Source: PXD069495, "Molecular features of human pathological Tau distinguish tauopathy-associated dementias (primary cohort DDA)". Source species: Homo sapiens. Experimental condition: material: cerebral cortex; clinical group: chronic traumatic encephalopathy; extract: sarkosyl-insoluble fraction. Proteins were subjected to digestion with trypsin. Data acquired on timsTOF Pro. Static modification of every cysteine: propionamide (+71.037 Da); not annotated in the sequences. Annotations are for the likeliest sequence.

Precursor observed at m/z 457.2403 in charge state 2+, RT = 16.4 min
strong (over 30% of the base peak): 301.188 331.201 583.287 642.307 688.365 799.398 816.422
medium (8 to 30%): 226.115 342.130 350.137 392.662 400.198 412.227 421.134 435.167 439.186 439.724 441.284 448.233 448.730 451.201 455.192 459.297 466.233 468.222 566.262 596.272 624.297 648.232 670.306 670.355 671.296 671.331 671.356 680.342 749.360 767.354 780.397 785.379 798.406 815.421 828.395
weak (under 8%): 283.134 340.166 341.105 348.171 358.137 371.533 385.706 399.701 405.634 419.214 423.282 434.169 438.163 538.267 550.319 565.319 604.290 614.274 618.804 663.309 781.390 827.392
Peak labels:
- 226.12: b2
- 331.20: y3
- 340.17: b3
- 358.14: internal QND
- 400.20: y7-NH3(2+)
- 438.16: b4-NH3
- 441.28: y4-H2O
- 448.23: precursor-H2O(2+)
- 448.73: precursor-NH3(2+)
- 455.19: b4
- 459.30: y4
- 566.26: b5-NH3
- 583.29: b5
- 663.31: b6-NH3
- 670.36: y6-H2O
- 671.33: y6-NH3
- 680.34: b6
- 688.37: y6
- 749.36: b7-H2O
- 798.41: y7-H2O
- 799.40: y7-NH3
- 816.42: y7
Top hit: PQNDKPSK (prob. 0.99)
Modified residues: none
Chemical formula: C38H64N12O14
Error: -0.5 ppm
Share of listed intensity explained: 50%
Bond coverage: 6 of 7
Specificity: one end was not made by the enzyme